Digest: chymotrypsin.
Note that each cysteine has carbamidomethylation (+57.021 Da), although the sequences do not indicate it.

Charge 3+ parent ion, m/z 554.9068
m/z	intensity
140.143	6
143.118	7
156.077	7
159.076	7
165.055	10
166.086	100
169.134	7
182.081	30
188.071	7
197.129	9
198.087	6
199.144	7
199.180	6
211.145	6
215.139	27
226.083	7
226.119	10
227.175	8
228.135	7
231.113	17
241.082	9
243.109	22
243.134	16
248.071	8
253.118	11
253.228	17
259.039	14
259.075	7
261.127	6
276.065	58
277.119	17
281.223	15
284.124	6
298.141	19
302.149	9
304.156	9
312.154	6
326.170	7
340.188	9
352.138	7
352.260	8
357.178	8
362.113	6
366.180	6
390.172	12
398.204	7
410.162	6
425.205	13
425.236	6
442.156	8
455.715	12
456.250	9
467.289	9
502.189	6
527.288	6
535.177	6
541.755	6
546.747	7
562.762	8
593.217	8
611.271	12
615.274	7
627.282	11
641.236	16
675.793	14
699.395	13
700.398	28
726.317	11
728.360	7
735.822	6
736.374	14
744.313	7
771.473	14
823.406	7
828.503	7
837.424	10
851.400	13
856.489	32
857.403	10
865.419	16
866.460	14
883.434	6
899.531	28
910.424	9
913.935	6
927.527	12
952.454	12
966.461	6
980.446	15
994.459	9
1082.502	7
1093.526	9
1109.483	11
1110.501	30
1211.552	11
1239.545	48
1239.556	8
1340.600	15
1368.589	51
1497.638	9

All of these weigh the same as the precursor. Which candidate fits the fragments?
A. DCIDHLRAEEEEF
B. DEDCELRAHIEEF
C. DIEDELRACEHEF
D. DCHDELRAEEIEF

The answer is A. Matched ions (b and y): 9 for A, 4 for B, 3 for C and 4 for D.

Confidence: very strong
Fragment ions: 166.086 y1; 276.065 b2; 641.236 b5; 910.424 b7; 455.715 b7^2+; 1110.501 b9; 1239.545 b10; 1368.589 b11; 1497.638 b12; 277.119 y2-18; 546.747 b9-18^2+; 611.271 b10-18^2+; 675.793 b11-18^2+; 248.071 a2; 1082.502 a9; 1211.552 a10; 1340.600 a11; 366.180 int. IDH